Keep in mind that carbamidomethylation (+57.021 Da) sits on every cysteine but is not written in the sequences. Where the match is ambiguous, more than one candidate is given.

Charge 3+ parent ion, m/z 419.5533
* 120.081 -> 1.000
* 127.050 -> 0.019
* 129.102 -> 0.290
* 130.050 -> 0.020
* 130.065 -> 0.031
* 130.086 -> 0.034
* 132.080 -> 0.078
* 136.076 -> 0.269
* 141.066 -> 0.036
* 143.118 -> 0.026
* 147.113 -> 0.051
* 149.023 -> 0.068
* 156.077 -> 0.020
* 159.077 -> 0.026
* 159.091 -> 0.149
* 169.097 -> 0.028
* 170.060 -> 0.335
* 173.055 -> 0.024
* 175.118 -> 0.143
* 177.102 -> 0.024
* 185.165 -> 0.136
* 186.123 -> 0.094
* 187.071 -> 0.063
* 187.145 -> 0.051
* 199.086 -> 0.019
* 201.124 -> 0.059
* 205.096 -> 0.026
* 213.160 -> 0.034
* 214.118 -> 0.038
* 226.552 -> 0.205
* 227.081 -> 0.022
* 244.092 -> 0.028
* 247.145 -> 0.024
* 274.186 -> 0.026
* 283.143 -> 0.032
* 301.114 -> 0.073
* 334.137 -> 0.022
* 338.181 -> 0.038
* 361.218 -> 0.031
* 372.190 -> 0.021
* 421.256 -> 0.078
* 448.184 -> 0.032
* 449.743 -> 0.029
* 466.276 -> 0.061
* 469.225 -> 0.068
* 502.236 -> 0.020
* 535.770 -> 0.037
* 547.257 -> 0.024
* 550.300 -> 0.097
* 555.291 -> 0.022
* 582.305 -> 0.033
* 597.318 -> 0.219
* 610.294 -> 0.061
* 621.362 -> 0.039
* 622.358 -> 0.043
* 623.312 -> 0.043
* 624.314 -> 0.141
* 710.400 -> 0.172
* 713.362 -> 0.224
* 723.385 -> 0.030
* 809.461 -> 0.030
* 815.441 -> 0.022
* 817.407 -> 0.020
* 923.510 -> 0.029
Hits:
- FGENVLMYRK 0.99
Chemical formula: C57H89N15O15S; Monoisotopic mass: 1255.6383 Da; Explained intensity: 45%; From protein: Glycoside hydrolase family 65 protein (CBS1_05475, A0AAE5XAZ7); Protein positions: 204-213
Fragment assignments:
120.081,immonium F
129.102,y1-H2O
136.076,immonium Y
597.318,y4
710.400,y5
301.114,int. GEN
466.276,y3
147.113,y1
130.086,y1-NH3
448.184,b4
809.461,y6
923.510,y7
205.096,b2
547.257,b5
177.102,a2
334.137,b3
555.291,y9++

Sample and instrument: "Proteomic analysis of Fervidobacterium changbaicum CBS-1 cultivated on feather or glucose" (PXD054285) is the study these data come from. Sample species: Fervidobacterium changbaicum. Sample details: strain: CBS-1; genome: CP026721. The proteins underwent trypsin digestion. Acquired on Orbitrap Exploris 480.